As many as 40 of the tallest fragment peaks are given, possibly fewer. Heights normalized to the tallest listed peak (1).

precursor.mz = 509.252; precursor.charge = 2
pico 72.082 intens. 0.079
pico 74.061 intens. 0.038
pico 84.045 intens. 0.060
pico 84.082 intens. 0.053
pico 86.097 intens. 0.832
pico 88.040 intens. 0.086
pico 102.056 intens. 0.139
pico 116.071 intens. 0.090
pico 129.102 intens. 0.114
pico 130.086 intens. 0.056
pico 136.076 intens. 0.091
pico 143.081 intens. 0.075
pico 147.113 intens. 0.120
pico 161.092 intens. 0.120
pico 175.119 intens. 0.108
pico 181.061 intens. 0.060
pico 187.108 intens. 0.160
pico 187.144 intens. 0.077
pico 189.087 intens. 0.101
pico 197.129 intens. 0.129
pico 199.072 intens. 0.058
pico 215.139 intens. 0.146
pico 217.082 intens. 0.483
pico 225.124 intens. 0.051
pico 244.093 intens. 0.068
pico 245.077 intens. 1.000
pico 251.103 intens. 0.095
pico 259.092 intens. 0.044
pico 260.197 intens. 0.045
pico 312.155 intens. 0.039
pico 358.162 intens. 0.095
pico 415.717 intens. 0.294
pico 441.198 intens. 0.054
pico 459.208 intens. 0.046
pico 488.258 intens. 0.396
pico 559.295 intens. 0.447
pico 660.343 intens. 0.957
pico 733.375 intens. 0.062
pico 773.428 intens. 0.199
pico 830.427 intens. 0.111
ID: DQ[Deamidated]ITAGNAAR - 99%
Modified residues: deamidation on Q2 | Elemental formula: C40H68N14O17 | From protein: Bifunctional phosphoribosylaminoimidazole carboxylase/phosphoribosylaminoimidazole succinocarboxamide synthetase (PAICS, P22234) | Protein's organism: Homo sapiens | Neutral mass: 1016.489 Da | Residues whose order the peaks leave open: D1-Q2, G6-A9
Fragment ions: 74.061 = Imm-T; 86.097 = Imm-L/I; 88.040 = a1; 143.081 = internal-AA; 175.119 = y1; 187.144 = internal-IT-CO; 197.129 = internal-IT-H2O; 215.139 = internal-IT; 217.082 = a2; 245.077 = b2; 358.162 = b3; 441.198 = b4-H2O; 459.208 = b4; 488.258 = y5; 559.295 = y6; 660.343 = y7; 773.428 = y8

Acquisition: Taxon: Homo sapiens. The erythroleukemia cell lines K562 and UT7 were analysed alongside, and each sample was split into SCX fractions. Sample details: material: cord blood-derived erythroid cells; fraction: SCX fraction 1; method: Q Exactive, label-free. The digest was prepared with trypsin. Which fragmentation method? HCD.